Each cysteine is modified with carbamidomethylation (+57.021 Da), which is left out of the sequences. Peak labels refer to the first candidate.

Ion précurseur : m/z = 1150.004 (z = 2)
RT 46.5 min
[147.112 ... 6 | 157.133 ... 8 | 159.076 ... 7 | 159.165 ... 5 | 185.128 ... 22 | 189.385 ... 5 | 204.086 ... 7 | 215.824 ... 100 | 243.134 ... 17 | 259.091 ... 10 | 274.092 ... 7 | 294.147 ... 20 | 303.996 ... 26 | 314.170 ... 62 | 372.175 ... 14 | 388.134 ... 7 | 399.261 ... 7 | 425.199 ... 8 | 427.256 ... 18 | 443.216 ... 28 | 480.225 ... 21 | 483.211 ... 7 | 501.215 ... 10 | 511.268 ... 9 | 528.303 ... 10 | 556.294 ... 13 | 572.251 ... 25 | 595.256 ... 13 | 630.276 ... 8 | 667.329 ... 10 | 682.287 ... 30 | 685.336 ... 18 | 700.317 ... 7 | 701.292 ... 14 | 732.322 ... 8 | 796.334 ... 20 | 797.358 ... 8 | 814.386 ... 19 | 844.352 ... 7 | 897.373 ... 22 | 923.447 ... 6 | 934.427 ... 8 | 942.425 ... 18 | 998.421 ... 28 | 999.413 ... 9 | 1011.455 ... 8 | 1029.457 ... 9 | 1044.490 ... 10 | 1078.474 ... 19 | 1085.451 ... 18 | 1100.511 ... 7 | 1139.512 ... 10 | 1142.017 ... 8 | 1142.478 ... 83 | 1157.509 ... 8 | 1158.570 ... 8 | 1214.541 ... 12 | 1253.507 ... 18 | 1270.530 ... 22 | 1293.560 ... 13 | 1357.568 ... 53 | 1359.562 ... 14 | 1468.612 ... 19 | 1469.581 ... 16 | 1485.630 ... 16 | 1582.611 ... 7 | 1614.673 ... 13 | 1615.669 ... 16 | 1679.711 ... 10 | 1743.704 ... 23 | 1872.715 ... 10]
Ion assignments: 147.112 [y1 +K] | 294.147 [y2 +M(ox)] | 480.225 [y3 +W] | 595.256 [y4 +D] | 682.287 [y5 +S] | 796.334 [y6 +N] | 897.373 [y7 +T] | 998.421 [y8 +T] | 1085.451 [y9 +S] | 1142.478 [y10 +G] | 1270.530 [y11 +Q] | 1357.568 [y12 +S] | 1485.630 [y13 +Q] | 1614.673 [y14 +E] | 1743.704 [y15 +E] | 185.128 [b2 +IA] | 314.170 [b3 +E] | 427.256 [b4 +L] | 556.294 [b5 +E] | 685.336 [b6 +E] | 814.386 [b7 +E] | 942.425 [b8 +Q] | 1029.457 [b9 +S] | 1157.509 [b10 +Q] | 1214.541 [b11 +G] | 934.427 [y8-CH4SO] | 1078.474 [y10-CH4SO] | 1253.507 [y11-NH3] | 1293.560 [y12-CH4SO] | 1468.612 [y13-NH3] | 1679.711 [y15-CH4SO] | 667.329 [b6-H2O] | 1011.455 [b9-H2O] | 1139.512 [b10-H2O] | 157.133 [a2] | 399.261 [a4] | 528.303 [a5] | 243.134 [int(EL)] | 259.091 [int(EE)] | 372.175 [int(ELE)] | 388.134 [int(EEE)] | 501.215 [int(ELEE)] | 1615.669 [y14 M+1]
Proposed peptide: IAELEEEQSQGSTTNSDWM(ox)K (confidence 99%)
Chemical formula: C94H147N25O40S; Share of listed intensity explained: 68%; Cleavages seen: 18 of 19; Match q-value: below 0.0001; Protein's organism: Bos taurus; Observed mass: 2297.993 Da; Residues the ladder does not order: I1-A2

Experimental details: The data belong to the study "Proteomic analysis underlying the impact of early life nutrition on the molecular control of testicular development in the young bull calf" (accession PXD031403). The sample was sourced from Bos taurus. Sample conditions: material: testes parenchyma. Digestion was done with trypsin. How were the spectra acquired? On Q Exactive, using HCD.